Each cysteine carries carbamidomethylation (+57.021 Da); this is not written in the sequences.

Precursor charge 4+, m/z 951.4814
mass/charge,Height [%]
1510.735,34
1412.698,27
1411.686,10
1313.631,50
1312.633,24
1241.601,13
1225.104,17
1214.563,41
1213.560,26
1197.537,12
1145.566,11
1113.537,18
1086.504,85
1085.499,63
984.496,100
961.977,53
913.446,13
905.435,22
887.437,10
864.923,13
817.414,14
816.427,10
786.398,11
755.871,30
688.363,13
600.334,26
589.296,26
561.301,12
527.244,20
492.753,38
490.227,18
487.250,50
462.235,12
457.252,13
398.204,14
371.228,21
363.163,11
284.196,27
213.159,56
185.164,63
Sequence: VIASPPPPPEQHDEKETVDILPTAQEPTADLPQDK
Match probability: 90%
Formula: C167H264N42O59
Mass error: +0.4 ppm
Explained intensity: 49%
Backbone bonds with an ion: 12 of 34
Protein match: Uncharacterized protein (AXG93_2381s1380, A0A176VQ56)
Species: Marchantia polymorpha
Fragment assignments:
487.250,y4
600.334,y5 +L
786.398,y7 +AD
887.437,y8 +T
984.496,y9 +P
492.753,y9++
1113.537,y10 +E
1241.601,y11 +Q
1312.633,y12 +A
1510.735,y14 +PT
755.871,y14++
213.159,b2 +VI
284.196,b3 +A
371.228,b4 +S
185.164,a2
398.204,int. PTAQ
527.244,int. PTAQE

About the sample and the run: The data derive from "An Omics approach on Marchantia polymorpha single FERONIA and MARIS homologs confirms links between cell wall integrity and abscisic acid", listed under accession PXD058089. Sample organism: Marchantia polymorpha. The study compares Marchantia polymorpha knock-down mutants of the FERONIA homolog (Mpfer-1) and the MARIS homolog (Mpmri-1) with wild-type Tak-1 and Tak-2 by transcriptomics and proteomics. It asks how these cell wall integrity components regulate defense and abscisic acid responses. Digestion: trypsin. Instrument = Q Exactive Plus; fragmentation = HCD.